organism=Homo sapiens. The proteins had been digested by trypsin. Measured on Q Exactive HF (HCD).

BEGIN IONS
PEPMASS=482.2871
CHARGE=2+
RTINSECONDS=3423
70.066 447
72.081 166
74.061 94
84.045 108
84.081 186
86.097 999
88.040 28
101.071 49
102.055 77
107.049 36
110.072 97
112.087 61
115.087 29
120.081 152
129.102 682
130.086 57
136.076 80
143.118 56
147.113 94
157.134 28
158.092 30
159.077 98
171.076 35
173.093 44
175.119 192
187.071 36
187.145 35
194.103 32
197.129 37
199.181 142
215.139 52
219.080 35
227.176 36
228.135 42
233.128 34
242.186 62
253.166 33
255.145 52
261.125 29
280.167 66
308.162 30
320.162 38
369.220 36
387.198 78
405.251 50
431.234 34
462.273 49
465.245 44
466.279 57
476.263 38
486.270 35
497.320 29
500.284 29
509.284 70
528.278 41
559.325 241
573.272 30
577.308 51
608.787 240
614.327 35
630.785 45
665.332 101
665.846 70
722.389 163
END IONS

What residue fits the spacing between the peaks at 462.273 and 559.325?
The gap is 97.052, which matches proline (P), residue mass 97.053.

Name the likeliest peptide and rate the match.
LKYPPFAK (probable, 90%)

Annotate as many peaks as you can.
147.11,y(1)
462.27,y(4)
559.33,y(5)
280.17,y(5)++
722.39,y(6)
242.19,b(2)
405.25,b(3)
129.10,y(1)-H2O
130.09,y(1)-NH3
486.27,internal KYPP
70.07,imm. P
84.08,imm. K-NH3
86.10,imm. L/I
120.08,imm. F
136.08,imm. Y